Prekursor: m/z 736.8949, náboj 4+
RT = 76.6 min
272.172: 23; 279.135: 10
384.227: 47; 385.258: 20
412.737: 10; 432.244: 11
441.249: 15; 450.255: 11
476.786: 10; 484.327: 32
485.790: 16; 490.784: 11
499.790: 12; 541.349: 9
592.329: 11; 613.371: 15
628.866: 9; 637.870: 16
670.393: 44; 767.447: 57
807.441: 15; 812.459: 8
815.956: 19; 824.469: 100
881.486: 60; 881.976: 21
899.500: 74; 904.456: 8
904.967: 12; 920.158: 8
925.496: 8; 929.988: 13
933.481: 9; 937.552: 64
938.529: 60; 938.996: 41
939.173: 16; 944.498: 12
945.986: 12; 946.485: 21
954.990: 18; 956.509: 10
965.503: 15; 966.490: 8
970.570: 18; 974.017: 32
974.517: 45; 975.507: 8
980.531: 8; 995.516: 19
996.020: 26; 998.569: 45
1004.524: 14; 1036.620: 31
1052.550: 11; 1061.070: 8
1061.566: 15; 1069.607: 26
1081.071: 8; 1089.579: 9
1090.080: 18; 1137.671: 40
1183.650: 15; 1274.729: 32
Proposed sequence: LGTIRPSSSVANMNEIHTVLGPGEVLPR, confident
Chemical formula: C127H214N38O40S; Theoretical neutral mass: 2943.5600 Da; Precursor mass error: -3.2 ppm; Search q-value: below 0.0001; Neutral mass: 2943.550 Da; Order not shown by the fragments: T3-R5, P6-S9, N14-I16, P27-R28
Matched peaks: y8 at 824.47 | b9 at 899.50 | y9 at 937.55 | y7 at 767.45 | y7²⁺ at 384.23 | b10 at 998.57 | y18²⁺ iso1 at 974.52 | y6 at 670.39 | y11 at 1137.67 | y4 at 484.33 | y12 at 1274.73 | y18²⁺ at 974.02 | y10 at 1036.62 | b19-NH3²⁺ at 996.02 | b11 at 1069.61 | y2 at 272.17 | b18-NH3²⁺ at 946.49 | y3 at 385.26 | y15²⁺ at 815.96 | b19-H2O²⁺ at 995.52 | b18²⁺ at 954.99 | b21²⁺ iso1 at 1090.08 | a10 at 970.57 | y12²⁺ at 637.87 | y5 at 613.37 | y18-NH3²⁺ at 965.50 | b9-H2O²⁺ at 441.25 | b20²⁺ iso1 at 1061.57 | y8-NH3 at 807.44 | b12 at 1183.65 | b19²⁺ at 1004.52 | y17-NH3²⁺ at 929.99 | y27³⁺ at 944.50 | b18-H2O²⁺ at 945.99 | b10²⁺ at 499.79 | b10-H2O²⁺ at 490.78 | b20-NH3²⁺ at 1052.55 | b9²⁺ at 450.26 | b12²⁺ at 592.33 | y8²⁺ at 412.74 | b21²⁺ at 1089.58 | y12-H2O²⁺ at 628.87 | b5 at 541.35 | y26³⁺ at 925.50 | b20²⁺ at 1061.07 | b21-NH3²⁺ at 1081.07

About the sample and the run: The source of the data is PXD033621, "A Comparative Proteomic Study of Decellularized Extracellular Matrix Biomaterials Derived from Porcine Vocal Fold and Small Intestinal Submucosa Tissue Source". The biological material was derived from Sus scrofa. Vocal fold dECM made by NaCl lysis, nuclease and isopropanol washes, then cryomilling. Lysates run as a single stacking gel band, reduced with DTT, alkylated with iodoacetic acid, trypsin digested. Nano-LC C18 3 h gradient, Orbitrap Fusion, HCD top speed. Sample conditions: material: vocal fold; treatment: decellularized. Enzyme used for proteolysis: trypsin. Instrument | Orbitrap Fusion.